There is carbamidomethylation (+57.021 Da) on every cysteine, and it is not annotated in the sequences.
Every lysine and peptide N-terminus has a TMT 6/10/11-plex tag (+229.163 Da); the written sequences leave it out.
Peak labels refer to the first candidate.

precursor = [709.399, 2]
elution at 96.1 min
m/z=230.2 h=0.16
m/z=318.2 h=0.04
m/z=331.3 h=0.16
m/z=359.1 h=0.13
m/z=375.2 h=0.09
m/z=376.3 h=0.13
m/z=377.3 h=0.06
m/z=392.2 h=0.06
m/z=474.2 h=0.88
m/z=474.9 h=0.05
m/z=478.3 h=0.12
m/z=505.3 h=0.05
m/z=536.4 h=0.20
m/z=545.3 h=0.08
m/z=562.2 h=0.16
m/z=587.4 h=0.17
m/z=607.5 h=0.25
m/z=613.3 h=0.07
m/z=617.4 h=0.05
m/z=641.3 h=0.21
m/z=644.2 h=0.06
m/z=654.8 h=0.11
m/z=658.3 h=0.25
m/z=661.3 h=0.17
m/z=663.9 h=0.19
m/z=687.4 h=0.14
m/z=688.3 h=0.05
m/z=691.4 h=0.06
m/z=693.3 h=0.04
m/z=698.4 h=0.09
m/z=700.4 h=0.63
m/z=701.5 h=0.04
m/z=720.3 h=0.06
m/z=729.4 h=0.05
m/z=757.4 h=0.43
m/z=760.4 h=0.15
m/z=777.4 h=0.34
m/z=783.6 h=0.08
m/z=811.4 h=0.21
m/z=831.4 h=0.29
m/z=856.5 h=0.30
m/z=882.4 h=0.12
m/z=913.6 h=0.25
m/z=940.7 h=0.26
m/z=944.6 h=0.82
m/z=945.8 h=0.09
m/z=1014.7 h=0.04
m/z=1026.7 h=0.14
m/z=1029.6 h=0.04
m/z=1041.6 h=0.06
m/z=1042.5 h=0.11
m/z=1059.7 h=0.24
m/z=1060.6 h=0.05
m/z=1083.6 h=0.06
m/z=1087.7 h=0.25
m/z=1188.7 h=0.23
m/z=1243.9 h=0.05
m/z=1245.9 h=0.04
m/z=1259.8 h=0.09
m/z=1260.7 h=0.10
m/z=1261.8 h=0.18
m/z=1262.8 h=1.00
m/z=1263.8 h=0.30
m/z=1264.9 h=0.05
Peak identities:
376.3,y1 +K
536.4,y2 +C
607.5,y3 +A
720.3,y4 +L
777.4,y5 +G
940.7,y6 +Y
1087.7,y7 +F
331.3,b1 +T
478.3,b2 +F
641.3,b3 +Y
698.4,b4 +G
811.4,b5 +L
882.4,b6 +A
1042.5,b7 +C
760.4,y5-NH3
613.3,a3
783.6,a5
1014.7,a7
700.4,precursor-H2O^2+
Likeliest peptide: TFYGLACK - 0.99
Chemical formula: C60[13C]8H106N12[15N]2O16S; Calculated mass: 1416.7841 Da; Matched intensity: 30%; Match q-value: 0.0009; From protein: Glycosyl group 1 family protein (PAPYR_8754, A0ABQ8UA14); Location: 1787-1794; Neutral mass: 1416.783 Da; Order not shown by the fragments: none

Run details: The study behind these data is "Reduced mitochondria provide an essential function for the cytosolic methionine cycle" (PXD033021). Sampled organism(s): Paratrimastix pyriformis. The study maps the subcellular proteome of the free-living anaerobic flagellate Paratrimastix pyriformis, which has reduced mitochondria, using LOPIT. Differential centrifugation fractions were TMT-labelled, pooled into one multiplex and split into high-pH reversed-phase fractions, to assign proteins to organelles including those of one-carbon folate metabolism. The protein sample was treated with trypsin for digestion. MS2 spectra: CID, acquired on Orbitrap Fusion. Fragment m/z values are accurate only to about 0.5.